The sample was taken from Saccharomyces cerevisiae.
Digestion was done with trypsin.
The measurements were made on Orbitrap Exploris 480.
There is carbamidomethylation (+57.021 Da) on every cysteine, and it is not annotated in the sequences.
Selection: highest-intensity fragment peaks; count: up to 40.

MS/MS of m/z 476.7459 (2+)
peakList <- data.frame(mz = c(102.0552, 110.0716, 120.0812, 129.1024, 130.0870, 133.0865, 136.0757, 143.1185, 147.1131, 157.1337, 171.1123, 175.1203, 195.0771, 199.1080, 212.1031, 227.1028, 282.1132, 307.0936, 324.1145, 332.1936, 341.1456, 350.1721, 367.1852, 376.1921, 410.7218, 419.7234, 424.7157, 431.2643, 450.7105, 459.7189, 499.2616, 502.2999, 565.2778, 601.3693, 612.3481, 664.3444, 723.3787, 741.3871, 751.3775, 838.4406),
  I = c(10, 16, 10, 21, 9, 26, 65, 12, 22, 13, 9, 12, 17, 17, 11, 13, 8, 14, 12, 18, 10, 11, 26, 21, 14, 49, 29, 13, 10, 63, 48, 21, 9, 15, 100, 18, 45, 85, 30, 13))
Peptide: NPEID[-18.0106]NLR (probable, 85%)
Elemental formula: C40H65N13O14
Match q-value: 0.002
Stretches of unproven order: D5-L7
Interpreted peaks: 102.0552 -> imm E, 175.1203 -> y1, 195.0771 -> b2-17, 199.1080 -> int PE-28, 212.1031 -> b2, 227.1028 -> int PE, 324.1145 -> b3-17, 341.1456 -> b3, 410.7218 -> y7-18^2+, 419.7234 -> y7^2+, 499.2616 -> y4, 612.3481 -> y5, 723.3787 -> y6-18, 741.3871 -> y6, 838.4406 -> y7